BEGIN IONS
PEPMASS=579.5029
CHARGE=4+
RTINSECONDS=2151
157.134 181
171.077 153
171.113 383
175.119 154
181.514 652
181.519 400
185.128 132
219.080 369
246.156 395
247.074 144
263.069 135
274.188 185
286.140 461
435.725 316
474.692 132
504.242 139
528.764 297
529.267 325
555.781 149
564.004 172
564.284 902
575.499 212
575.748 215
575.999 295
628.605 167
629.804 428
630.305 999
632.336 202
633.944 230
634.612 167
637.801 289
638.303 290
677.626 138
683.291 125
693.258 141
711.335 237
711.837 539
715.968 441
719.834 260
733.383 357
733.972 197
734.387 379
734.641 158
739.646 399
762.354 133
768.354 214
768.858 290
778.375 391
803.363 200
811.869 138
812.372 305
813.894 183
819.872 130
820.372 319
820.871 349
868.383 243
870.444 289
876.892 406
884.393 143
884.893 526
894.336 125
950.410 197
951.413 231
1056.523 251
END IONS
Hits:
1) VADMM[Oxidation]ESNYMAWHTKEEAR (prob. 65%)
2) VADM[Oxidation]MESNYMAWHTKEEAR (prob. 30%)
Positional isomers that this scan does not fully resolve.
Species: Chlamydomonas reinhardtii; Precursor neutral mass: 2313.982 Da
Fragment assignments (first sequence): b2 171.11, y1 175.12, y2 246.16, b3 286.14, y7(2+) 435.73, y4 504.24, y8(2+) 528.76, y8(2+) isotope 529.27, y9(2+) 564.28, y10(2+) 629.80, y5 632.34, b6 693.26, y11(2+) 711.34, y6 733.38, y12(2+) 768.35, y12(2+) isotope 768.86, y13-NH3(2+) 803.36, y13(2+) 811.87, y7 870.44, b8 894.34, y8 1056.52

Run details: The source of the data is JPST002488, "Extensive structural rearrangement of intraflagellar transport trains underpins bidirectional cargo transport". Material from Chlamydomonas reinhardtii was analysed. The peptides come from proteins digested with trypsin. The instrument in this experiment was Orbitrap Eclipse.